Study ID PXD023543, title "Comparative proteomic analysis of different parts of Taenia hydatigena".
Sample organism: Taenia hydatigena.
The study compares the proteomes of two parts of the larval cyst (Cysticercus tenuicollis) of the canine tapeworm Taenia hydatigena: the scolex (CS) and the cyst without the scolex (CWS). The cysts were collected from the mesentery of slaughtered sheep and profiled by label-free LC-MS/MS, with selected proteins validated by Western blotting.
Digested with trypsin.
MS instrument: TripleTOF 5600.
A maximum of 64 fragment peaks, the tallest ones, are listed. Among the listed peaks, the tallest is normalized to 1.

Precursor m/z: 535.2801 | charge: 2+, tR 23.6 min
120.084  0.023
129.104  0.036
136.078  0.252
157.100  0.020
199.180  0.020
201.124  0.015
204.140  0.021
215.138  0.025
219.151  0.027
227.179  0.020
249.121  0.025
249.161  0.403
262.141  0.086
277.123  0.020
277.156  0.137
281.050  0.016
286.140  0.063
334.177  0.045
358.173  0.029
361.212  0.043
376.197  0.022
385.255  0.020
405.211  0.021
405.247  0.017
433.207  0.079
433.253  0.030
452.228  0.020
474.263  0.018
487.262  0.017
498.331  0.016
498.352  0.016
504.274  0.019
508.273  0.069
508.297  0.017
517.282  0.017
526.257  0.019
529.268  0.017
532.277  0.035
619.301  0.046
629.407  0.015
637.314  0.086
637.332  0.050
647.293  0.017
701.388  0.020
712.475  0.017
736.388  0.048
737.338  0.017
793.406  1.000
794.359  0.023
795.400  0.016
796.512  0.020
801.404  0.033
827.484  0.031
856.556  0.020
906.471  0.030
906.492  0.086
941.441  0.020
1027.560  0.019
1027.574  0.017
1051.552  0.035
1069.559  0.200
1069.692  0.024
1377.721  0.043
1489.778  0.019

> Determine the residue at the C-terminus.
Lysine (K).

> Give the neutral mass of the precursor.
That works out to 1068.546 Da: (m/z − 1.00728) × 2.

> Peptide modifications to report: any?
No, none to report.

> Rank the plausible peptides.
YLGVEFVDK (firm)

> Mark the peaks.
ion	m/z
y2	262.141
y3	361.212
y4	508.273
y5	637.314
y6	736.388
y7	793.406
y8	906.492
b2	277.156
b3	334.177
b4	433.253
y1-H2O	129.104
y5-H2O	619.301
a2	249.161
a4	405.247
prec	1069.559
internal-GVE	286.140
internal-GVEF	433.207
Imm-F	120.084
Imm-Y	136.078

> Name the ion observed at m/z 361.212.
That peak, m/z 361.212, is y3: the last 3 residues (VDK), charge 1+.

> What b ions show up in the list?
b2, b3 and b4.